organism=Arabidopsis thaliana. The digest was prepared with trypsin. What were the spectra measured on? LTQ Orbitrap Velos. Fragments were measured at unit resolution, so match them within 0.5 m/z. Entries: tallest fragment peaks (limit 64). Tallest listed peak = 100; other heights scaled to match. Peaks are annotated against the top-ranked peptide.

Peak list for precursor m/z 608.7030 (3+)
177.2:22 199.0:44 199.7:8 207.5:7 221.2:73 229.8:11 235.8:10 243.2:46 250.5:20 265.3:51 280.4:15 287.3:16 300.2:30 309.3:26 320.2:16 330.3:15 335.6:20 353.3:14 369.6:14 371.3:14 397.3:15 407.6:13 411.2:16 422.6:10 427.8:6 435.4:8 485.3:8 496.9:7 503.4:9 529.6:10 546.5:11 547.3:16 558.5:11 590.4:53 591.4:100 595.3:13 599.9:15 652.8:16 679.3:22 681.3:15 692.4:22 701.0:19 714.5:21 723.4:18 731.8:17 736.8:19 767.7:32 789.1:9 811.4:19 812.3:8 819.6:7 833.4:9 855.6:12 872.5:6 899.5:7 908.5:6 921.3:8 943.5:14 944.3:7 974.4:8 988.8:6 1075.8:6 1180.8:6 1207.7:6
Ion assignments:
- y6++, 371.3
- y7++, 427.8
- y8++, 485.3
- y10++, 591.4
- b8+, 855.6
- y6-H2O+, 723.4
- b4-H2O+, 397.3
- b11-H2O++, 590.4
- a7+, 714.5
First choice: LSLTDIVIDINRVPKK
Reliability: fairly confident
Mods: none; Molecular formula: C82H146N22O24; Monoisotopic mass: 1823.0880 Da; Intensity explained: 22%; Measured neutral mass: 1823.087 Da; Residues the ladder does not order: L1-I6, V7-I8, N11-K16